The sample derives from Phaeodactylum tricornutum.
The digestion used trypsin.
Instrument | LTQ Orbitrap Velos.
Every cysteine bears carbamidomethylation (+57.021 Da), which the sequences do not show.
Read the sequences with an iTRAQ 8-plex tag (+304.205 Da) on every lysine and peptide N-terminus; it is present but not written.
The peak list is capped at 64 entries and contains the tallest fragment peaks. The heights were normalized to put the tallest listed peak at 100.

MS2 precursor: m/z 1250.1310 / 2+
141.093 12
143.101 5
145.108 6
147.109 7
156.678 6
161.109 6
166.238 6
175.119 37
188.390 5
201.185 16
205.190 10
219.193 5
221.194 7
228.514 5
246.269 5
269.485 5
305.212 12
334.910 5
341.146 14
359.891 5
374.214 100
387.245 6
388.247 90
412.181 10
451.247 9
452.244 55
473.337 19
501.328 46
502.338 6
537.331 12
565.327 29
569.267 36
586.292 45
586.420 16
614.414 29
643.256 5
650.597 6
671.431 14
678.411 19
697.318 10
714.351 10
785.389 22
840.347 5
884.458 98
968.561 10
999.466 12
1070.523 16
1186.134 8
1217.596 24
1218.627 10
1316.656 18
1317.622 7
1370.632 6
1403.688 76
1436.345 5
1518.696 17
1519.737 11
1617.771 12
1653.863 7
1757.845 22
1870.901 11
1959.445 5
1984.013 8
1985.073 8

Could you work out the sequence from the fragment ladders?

Neutral precursor mass: 2498.247 Da, from m/z 1250.1310 at charge 2+.

y ions: C-terminus first, starting mass water plus a proton (19.018):
y1 175.119: +156.101 = R
y3 374.214: +199.095 = a gap that could be A + Q
y5 586.292: +212.078 = a gap that could be D + P
y6 714.351: +128.059 = Q
y7 785.389: +71.038 = A
y8 884.458: +99.069 = V
y9 999.466: +115.008 = D
y10 1070.523: +71.057 = A
y11 1217.596: +147.073 = F
y12 1316.656: +99.060 = V
y13 1403.688: +87.032 = S
y14 1518.696: +115.008 = D
y15 1617.771: +99.075 = V
MH+ - last y ion: 881.48 = a gap (residues unknown)

Starting from a proton (1.007), the b series reads from the N-terminus:
b1 452.244: +451.237 = M(+15.99) with the terminal +304.21
b2 565.327: +113.083 = L/I
b3 678.411: +113.084 = L/I

From b 678.411, y 1617.771 and the neutral mass: 204.08 = a gap that could be F + G

These steps get as far as M[Oxidation]LL[204.08]VDSVFADVAQ[212.078][199.095]R, leaving the gaps open. L is written for L/I.

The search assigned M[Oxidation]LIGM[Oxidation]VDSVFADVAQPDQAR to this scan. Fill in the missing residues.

Gap 204.08 -> GM[Oxidation] (204.057)
Gap 212.078 -> PD (212.080)
Gap 199.095 -> QA (199.096)
Its calculated mass is 2498.245 Da, and the precursor gives 2498.247.

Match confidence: 99%
Fragment ions: 374.214 = y3+, 884.458 = y8+, 1403.688 = y13+, 452.244 = b1+, 586.292 = y5+, 175.119 = y1+, 569.267 = y5-NH3+, 565.327 = b2+, 614.414 = b3-CH4SO+, 1217.596 = y11+, 785.389 = y7+, 1757.845 = y17-CH4SO+, 678.411 = b3+, 1316.656 = y12+, 1518.696 = y14+, 1070.523 = y10+, 341.146 = QPD internal, 537.331 = a2+, 999.466 = y9+, 1617.771 = y15+, 305.212 = cleaved tag, 714.351 = y6+, 412.181 = AQPD internal, 697.318 = y6-NH3+, 1984.013 = y19-CH4SO+